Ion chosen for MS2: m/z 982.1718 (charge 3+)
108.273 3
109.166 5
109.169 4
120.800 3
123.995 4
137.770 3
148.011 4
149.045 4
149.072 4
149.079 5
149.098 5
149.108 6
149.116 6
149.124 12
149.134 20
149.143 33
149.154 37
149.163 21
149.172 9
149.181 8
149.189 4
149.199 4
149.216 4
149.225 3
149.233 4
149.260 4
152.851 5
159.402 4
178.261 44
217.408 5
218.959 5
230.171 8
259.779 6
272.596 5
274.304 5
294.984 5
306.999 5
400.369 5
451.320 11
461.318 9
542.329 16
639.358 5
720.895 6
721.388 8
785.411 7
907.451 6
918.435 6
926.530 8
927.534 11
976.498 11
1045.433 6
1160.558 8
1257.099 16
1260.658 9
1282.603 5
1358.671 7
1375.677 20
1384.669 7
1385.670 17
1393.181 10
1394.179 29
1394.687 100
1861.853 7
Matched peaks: 451.320 y1+ +K[TMTpro], 542.329 y6++, 720.895 y9++ +NQD, 785.411 y10++ +E, 907.451 y12++ +ED, 461.318 b1+ +[TMTpro]-R, 1260.658 b8+, 1375.677 b9+ +D, 1861.853 b13+, 1358.671 b9-NH3+, 976.498 precursor-NH3+++
Interpretation: [TMTpro]-RAEQVNEEDENQDRETVFK[TMTpro]
Match probability: 90%
Modifications: a TMTpro tag on the N-terminus and a TMTpro tag on K19; Monoisotopic mass: 2943.4819 Da; Mass error: +3.9 ppm; Bonds covered: 7 of 18; Source protein: Nexilin (Nexn, G4W8R4); Taxon: Mus musculus; Measured neutral mass: 2943.494 Da

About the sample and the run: Organism of origin: Mus musculus. Experimental condition: material: heart. The proteins had been digested by trypsin. MS/MS on Orbitrap Fusion Lumos, fragmentation by HCD.